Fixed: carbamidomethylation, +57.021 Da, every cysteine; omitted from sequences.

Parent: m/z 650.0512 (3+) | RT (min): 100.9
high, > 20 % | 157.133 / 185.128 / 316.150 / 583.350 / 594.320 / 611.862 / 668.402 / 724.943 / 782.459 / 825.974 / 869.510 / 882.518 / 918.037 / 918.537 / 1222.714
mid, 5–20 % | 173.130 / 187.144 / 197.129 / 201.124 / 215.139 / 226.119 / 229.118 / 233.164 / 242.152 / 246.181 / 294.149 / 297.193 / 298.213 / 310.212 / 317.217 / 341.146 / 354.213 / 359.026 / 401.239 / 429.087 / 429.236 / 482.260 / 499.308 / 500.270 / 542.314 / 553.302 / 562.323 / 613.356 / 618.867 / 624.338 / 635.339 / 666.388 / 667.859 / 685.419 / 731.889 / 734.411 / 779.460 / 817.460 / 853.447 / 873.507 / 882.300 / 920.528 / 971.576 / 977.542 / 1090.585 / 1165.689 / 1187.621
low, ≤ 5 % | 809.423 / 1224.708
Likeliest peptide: LALSDLLGPAKPSPSLAAVK (secure)
PTMs: none
Error: -4.5 ppm
Matched intensity: 78%
Cleavages seen: 13 of 19
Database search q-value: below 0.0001
Residues the ladder does not order: P9-A10, P12-S13, P14-A17, V19-K20
Fragment ions: y18^2 882.518, y17^2 825.974, a2 157.133, b2 185.128, y9 869.510, y19^2 M+1 918.537, y13^2 611.862, y19^2 918.037, y16^2 782.459, y14^2 668.402, y15^2 724.943, y13 1222.714, internal LSD 316.150, y12^2 583.350, y12 1165.689, internal PAK 297.193, internal LS 201.124, internal GPAK 354.213, internal LSDL 429.236, y2 246.181, internal PSPSLA 553.302, y7 685.419, b5 500.270, y3 317.217, b6 613.356, y17-17^2 817.460, internal LS-28 173.130, y10^2 499.308, b3 298.213, internal DL 229.118, y18-18^2 873.507, internal GPA 226.119, b5-18 482.260, internal AAV 242.152
Likely also present: IPDQLVILDM(ox)K, 2+, precursor 650.86. Ions: y2 294.149, y5 635.339, y6 734.411, b7 779.460, y9 1090.585

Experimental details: Sample from Cricetulus griseus. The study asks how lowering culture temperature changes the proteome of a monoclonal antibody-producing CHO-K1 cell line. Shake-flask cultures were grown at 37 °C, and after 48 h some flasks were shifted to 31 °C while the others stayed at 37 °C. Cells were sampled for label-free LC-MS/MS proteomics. Sample conditions: strain: CHO-K1 (monoclonal antibody producing); material: cells; medium: SFM-II; treatment: 37 °C (no shift). Digestion: trypsin. Data were collected with HCD fragmentation on Orbitrap Eclipse.